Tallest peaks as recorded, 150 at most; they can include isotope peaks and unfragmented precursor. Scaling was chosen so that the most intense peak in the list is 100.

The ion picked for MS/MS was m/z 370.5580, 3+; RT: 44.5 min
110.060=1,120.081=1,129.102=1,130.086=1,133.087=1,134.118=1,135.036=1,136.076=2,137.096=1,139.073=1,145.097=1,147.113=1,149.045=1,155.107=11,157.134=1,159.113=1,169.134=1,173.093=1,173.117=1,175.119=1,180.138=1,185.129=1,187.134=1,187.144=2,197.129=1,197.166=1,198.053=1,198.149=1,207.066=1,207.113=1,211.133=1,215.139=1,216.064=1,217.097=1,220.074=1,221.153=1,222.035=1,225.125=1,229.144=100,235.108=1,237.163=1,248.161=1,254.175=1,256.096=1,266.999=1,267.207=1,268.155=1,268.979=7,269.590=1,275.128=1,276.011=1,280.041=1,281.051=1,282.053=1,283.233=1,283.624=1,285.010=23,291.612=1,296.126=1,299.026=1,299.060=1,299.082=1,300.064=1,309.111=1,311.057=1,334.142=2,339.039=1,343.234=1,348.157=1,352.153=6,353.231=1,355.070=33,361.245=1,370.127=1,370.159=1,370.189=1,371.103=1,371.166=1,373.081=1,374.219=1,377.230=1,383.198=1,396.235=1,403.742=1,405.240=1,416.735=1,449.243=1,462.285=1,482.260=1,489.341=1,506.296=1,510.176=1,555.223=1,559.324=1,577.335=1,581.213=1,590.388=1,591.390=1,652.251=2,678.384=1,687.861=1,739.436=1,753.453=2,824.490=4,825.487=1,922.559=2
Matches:
#1 ATLAYTKLTK	0.90
Theoretical neutral mass: 1108.6492 Da
Precursor mass error: +2.7 ppm
Intensity explained: 6%
Bonds covered: 8 of 9
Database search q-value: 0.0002
Source protein: Dedicator of cytokinesis protein 1 (DOCK1, Q14185)
Organism: Homo sapiens
Neutral mass: 1108.652 Da
Annotation:
* 147.11 = y1
* 248.16 = y2
* 361.25 = y3
* 489.34 = y4
* 590.39 = y5
* 753.45 = y6
* 377.23 = y6²⁺
* 824.49 = y7
* 173.09 = b2
* 129.10 = y1-H2O
* 130.09 = y1-NH3
* 343.23 = y3-H2O
* 403.74 = y7-H2O²⁺
* 145.10 = a2
* 136.08 = imm(Y)
* 591.39 = y5 isotope
* 825.49 = y7 isotope

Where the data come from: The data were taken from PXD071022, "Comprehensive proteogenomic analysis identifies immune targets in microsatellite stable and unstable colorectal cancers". The sample was sourced from Homo sapiens. Experimental condition: material: primary tumor tissue (colon); clinical group: gastrointestinal stromal tumor; extract: HLA class I peptides (W6/32 immunoprecipitation). No digest: the peptides were measured without adding a protease. Source instrument: Orbitrap Ascend.